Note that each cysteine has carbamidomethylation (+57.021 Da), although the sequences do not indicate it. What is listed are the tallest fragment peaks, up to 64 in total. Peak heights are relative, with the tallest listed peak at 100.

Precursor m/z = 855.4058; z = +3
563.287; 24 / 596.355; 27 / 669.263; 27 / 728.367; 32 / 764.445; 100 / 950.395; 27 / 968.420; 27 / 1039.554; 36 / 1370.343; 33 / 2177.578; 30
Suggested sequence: NHDSSQPTTPSQSSASSTPAPNLPR
Probability: 60%
What each peak is:
m/z 596.36: y5
m/z 669.26: b6
m/z 764.45: y7
m/z 950.40: b9-H2O
m/z 968.42: b9
m/z 1039.55: y10

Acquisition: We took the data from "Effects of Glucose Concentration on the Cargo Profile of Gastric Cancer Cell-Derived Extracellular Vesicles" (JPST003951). The sample analysed here came from Mus musculus. The sample: strain: GAN-KP gastric cancer cells; material: extracellular vesicles from conditioned medium. The proteins had been digested by trypsin. The peptides were measured on Q Exactive.